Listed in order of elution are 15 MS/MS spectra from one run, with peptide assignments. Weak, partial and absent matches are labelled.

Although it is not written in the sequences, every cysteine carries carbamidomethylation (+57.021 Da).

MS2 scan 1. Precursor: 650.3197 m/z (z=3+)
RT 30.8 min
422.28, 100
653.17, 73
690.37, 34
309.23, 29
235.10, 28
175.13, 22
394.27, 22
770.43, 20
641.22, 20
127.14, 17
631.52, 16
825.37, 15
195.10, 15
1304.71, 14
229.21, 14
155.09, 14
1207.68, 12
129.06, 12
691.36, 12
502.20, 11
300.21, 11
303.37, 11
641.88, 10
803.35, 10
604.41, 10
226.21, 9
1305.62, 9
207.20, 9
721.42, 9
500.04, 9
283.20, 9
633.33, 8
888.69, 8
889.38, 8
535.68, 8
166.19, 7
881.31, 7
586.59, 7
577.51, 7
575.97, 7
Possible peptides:
- GPQQPHPPFCIGGSGEKR [0.99]
Calculated mass: 1947.9374 Da | Backbone bonds with an ion: 11 of 17 | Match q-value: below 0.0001 | Observed mass: 1947.937 Da
Assignments: a2 (127.14); b2 (155.09); y1 (175.13); b3 (283.20); y2 (303.37); b4-NH3 (394.27); y11++ (604.41); y17+++ (631.52); y6 (633.33); y12++ (653.17); y7 (690.37); y7 isotope (691.36); y13++ (721.42); y8 (803.35); y15-NH3++ or y15-H2O++ (825.37); y11 (1207.68); y12 (1304.71); y12 isotope (1305.62)

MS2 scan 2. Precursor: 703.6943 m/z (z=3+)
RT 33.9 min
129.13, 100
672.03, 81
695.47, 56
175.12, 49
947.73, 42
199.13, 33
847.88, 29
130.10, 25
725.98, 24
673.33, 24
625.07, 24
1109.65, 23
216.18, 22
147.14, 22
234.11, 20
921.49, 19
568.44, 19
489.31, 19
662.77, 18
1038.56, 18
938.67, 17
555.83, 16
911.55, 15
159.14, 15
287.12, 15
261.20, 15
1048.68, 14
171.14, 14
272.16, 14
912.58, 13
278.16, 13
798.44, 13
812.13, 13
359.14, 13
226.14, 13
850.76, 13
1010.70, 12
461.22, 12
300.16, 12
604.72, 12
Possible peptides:
- SKAEAGDSDLHALLPDSARR [0.99]
Calculated mass: 2108.0610 Da | Backbone bonds with an ion: 9 of 19 | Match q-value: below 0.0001 | Observed mass: 2108.061 Da
Assignments: y1 (175.12); b2-NH3 (199.13); b2 (216.18); b3 (287.12); y4 (489.31); y10++ (568.44); y11++ (625.07); y12-H2O++ (673.33); y13++ (725.98); y15++ (812.13); y16++ (847.88); y18-H2O++ (938.67); y18++ (947.73)

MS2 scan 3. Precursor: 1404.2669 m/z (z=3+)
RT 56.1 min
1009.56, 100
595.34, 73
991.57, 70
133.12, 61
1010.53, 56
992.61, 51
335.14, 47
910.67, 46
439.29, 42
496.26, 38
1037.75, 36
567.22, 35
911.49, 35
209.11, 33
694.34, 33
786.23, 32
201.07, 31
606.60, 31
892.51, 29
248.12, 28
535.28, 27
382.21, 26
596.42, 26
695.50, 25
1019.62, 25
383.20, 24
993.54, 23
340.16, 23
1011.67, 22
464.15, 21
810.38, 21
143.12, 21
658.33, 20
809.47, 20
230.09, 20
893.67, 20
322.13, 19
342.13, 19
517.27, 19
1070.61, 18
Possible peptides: no peptide assigned
Observed mass: 4209.779 Da

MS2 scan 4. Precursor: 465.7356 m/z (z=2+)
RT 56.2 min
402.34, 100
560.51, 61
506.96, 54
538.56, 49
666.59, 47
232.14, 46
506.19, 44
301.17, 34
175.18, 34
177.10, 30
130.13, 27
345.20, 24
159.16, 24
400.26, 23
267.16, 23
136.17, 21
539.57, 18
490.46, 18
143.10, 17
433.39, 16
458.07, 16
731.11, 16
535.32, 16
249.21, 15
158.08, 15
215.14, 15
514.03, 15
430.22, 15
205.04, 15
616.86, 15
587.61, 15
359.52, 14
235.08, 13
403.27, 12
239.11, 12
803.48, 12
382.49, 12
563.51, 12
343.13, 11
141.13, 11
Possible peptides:
- LTGADSGPGR [0.60]
Observed mass: 929.457 Da
Assignments: y1-NH3 (158.08); y1 (175.18); b2 (215.14); y2 (232.14); b4 (343.13); b5 (458.07)

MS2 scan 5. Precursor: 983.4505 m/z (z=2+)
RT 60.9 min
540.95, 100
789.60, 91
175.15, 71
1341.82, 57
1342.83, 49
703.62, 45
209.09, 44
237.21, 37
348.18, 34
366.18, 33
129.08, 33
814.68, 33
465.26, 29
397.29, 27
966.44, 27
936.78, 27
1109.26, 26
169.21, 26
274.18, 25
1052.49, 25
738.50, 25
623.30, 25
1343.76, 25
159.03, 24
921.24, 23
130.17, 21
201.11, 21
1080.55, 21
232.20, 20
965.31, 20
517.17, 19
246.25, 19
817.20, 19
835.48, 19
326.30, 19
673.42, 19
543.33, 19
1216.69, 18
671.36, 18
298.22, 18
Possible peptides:
- SWDTAPLDVGADDEYRR [0.90]
Calculated mass: 1964.8864 Da | Backbone bonds with an ion: 7 of 16 | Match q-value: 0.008 | Observed mass: 1964.886 Da
Assignments: immonium W (159.03); y1 (175.15); a2 (246.25); b2 (274.18); y9++ (540.95); b5-H2O (543.33); y4 (623.30); y12++ (703.62); y5 (738.50); y14++ (789.60); y6-H2O (835.48); y9 (1080.55)

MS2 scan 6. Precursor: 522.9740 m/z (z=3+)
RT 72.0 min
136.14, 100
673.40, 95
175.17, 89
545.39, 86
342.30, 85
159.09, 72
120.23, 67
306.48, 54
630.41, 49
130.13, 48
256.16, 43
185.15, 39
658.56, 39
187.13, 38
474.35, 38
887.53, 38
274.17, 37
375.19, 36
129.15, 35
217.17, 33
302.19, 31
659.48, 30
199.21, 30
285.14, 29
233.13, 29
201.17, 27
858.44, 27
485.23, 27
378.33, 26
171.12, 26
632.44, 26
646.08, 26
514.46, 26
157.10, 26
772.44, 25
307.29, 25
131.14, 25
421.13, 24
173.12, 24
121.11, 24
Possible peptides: not identified
Observed mass: 1565.900 Da

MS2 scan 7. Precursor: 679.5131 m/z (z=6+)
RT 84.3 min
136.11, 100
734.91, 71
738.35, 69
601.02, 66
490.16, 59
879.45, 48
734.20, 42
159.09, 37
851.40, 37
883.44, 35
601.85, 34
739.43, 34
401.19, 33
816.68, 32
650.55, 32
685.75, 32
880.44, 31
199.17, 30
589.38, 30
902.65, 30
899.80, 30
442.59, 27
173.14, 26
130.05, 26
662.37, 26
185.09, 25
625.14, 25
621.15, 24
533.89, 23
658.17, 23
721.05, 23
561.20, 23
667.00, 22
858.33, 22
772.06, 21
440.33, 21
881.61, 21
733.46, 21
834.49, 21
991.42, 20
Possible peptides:
- QHSENAALIAEFLDGHPAVQTVLYPGLPSHPNHDVAAR [0.60]
Observed mass: 4071.035 Da
Assignments: immonium Y (136.11); y3++ (159.09); y8++ (440.33); y11++ (601.02); b7 (738.35); b7 isotope (739.43); b8-NH3 (834.49); b8 (851.40); y8 (879.45); y8 isotope (880.44)

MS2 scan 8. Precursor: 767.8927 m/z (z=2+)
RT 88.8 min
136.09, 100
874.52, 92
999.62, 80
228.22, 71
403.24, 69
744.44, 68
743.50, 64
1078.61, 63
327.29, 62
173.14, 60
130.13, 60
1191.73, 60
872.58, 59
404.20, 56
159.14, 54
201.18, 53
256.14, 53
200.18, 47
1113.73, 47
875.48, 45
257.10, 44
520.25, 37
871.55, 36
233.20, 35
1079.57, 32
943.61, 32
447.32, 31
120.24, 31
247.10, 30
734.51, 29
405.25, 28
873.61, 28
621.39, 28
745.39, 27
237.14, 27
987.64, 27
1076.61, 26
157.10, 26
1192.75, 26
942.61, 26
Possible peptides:
- SLMDTIGADAISAAAK [0.90]
Calculated mass: 1533.7709 Da | Backbone bonds with an ion: 3 of 15 | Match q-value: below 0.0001 | Observed mass: 1533.771 Da
Assignments: a2 (173.14); y2-H2O (200.18); b2 (201.18); y5 or b4 (447.32); y10 (874.52); y10 isotope (875.48); y11 (987.64)

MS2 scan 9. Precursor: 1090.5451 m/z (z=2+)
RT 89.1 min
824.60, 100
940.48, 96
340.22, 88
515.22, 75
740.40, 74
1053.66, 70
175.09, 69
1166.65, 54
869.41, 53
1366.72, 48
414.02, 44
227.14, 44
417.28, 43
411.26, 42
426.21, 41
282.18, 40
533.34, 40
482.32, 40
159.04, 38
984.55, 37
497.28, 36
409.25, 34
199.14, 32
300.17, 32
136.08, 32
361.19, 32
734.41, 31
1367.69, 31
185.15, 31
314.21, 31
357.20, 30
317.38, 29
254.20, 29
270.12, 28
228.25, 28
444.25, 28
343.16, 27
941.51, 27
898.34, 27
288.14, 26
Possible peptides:
- SGTDTAPAIEALLAEHADLER [0.99]
Calculated mass: 2179.0757 Da | Backbone bonds with an ion: 10 of 20 | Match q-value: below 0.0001 | Observed mass: 2179.076 Da
Assignments: y1 (175.09); b4-H2O (343.16); b4 (361.19); y3 (417.28); b5-H2O (444.25); b6-H2O (515.22); b6 (533.34); y6 (740.40); y15++ (824.60); y7 (869.41); y8 (940.48); y8 isotope (941.51); y9 (1053.66); y10 (1166.65); y12 (1366.72); y12 isotope (1367.69)

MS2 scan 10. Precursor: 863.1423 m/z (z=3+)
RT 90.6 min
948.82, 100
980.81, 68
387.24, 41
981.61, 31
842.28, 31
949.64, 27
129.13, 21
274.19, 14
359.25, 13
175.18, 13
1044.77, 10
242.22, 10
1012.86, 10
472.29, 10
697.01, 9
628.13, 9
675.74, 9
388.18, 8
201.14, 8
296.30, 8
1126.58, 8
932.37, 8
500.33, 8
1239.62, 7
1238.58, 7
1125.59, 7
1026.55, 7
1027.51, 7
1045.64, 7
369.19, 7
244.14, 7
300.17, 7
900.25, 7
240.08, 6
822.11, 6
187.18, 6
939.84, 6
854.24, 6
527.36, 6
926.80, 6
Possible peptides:
- LSGEIKPGVTATDVVLTVTDM[Oxidation]LRR [0.90]
Calculated mass: 2586.4051 Da | Backbone bonds with an ion: 8 of 23 | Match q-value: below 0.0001 | Observed mass: 2586.405 Da
Assignments: y1 (175.18); b2 (201.14); b3-H2O (240.08); y4++ (296.30); a4 (359.25); b4-H2O (369.19); b4 (387.24); b4 isotope (388.18); a5 (472.29); b5 (500.33); b11++ (527.36); y19+++ (697.01); y15++ (854.24); y18++ (980.81); y19++ (1044.77)

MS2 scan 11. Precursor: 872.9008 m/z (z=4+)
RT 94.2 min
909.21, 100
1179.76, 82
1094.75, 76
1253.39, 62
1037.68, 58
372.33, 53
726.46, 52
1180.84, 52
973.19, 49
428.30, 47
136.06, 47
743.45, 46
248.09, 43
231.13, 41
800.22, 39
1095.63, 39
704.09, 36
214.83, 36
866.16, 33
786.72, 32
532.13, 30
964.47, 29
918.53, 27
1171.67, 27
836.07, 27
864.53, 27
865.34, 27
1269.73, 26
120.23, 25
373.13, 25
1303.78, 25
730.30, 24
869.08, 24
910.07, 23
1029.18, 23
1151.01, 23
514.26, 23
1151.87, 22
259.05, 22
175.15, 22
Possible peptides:
- QFDGTGNYTFGLNEQSMFHEIDVDSIDRPR [0.90]
Calculated mass: 3487.5739 Da | Backbone bonds with an ion: 12 of 29 | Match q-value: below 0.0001 | Observed mass: 3487.574 Da
Assignments: immonium F (120.23); immonium Y (136.06); y1 (175.15); y3++ (214.83); a2 (248.09); b2-NH3 (259.05); y6++ (372.33); y3 (428.30); b5-NH3 (532.13); y12++ or y6-NH3 (726.46); y18+++ (730.30); y6 (743.45); y20+++ (786.72); y13++ (800.22); y21+++ (836.07); y15++ (909.21); y16++ (973.19); y17++ (1037.68); y18++ (1094.75); y19++ (1151.01); y20++ (1179.76); y21++ (1253.39); y22++ (1303.78)

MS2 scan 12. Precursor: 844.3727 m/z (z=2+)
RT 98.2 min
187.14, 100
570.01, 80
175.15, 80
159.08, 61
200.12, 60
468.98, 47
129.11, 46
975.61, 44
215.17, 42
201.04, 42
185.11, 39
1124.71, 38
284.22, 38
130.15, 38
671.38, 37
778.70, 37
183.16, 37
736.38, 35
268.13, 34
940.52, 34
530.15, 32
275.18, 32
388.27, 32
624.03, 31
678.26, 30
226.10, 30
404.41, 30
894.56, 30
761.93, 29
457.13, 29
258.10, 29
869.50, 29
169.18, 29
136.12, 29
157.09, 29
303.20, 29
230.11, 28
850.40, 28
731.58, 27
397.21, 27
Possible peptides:
- FGPDGQNPPDEVMER [0.60]
Observed mass: 1686.731 Da
Assignments: y1-H2O (157.09); y1 (175.15); b2-H2O (187.14); b3-H2O (284.22); b5-NH3 (457.13); y14-H2O++ (761.93)

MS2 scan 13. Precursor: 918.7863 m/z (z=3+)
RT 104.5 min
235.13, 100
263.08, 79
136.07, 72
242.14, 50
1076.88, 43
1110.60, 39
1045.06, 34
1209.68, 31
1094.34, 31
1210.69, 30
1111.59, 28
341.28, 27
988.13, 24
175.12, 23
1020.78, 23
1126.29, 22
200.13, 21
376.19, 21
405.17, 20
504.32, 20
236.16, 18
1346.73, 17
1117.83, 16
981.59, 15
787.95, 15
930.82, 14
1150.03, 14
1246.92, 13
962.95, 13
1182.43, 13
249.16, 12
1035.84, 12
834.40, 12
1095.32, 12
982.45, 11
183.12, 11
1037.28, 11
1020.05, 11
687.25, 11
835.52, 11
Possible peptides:
- VYLQVLDM[Oxidation]SDLDHVEFFANEVVR [0.99]
Calculated mass: 2753.3371 Da | Backbone bonds with an ion: 12 of 22 | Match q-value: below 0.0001 | Observed mass: 2753.337 Da
Assignments: immonium Y (136.07); y1 (175.12); a2 (235.13); b2 (263.08); b3 (376.19); b4 (504.32); y13++ (787.95); y7 (834.40); y8 (981.59); y8 isotope (982.45); y17++ (1020.05); y18++ (1076.88); y9 (1110.60); y9 isotope (1111.59); y19++ (1126.29); y10 (1209.68); y10 isotope (1210.69); y21++ (1246.92); y11 (1346.73)

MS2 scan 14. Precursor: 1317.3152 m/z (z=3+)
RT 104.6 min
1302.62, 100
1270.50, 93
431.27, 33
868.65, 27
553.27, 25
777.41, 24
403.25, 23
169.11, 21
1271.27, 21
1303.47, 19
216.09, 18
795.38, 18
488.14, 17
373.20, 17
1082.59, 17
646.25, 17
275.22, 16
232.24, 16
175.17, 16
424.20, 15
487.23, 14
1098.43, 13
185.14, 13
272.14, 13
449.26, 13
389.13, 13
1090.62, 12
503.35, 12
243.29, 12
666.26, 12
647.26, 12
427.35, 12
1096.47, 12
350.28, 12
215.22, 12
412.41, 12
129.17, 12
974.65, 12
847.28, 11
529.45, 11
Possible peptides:
- EYGVSQMPVVGAEPPVM[Oxidation]AGEVAGSVSERELLSAVFEGR [0.60]
Observed mass: 3948.924 Da
Assignments: y1 (175.17); y2-NH3 (215.22); y2 (232.24); b2-H2O (275.22); b3 (350.28); b4-H2O (431.27); b4 (449.26); b6-H2O (646.25); b7-H2O (777.41); b7 (795.38); y16++ or y25+++ (868.65); y9-NH3 or b9-NH3 (974.65); b10 (1090.62); y32+++ (1096.47); y25++ (1302.62)

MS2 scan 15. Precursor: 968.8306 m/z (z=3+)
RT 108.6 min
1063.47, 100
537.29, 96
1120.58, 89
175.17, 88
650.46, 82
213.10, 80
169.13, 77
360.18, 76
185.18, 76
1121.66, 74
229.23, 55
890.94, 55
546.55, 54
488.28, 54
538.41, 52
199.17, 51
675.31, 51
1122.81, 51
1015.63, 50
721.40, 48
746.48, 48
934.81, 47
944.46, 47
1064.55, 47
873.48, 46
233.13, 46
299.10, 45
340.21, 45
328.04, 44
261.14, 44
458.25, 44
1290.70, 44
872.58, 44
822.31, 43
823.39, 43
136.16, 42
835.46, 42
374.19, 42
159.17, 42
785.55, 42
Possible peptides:
- DGICVEVIAPAPDLPDDLAASAQQLGLR [0.30]
Observed mass: 2903.470 Da
Assignments: y1 (175.17); y4 (458.25); y7 (785.55); y8 (872.58); y17++ (890.94)

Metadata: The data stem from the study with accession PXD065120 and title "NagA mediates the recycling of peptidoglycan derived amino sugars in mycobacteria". Species: Mycolicibacterium smegmatis. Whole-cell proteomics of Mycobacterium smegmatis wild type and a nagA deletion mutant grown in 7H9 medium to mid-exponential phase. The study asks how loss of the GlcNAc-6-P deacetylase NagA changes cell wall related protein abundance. Sample details: material: whole cells; medium: Middlebrook 7H9; time: mid-exponential phase (OD600 0.8); genotype: wild type. The peptides result from digestion with trypsin. Acquired on Orbitrap Fusion. The fragment scans are low resolution (about ±0.5 m/z).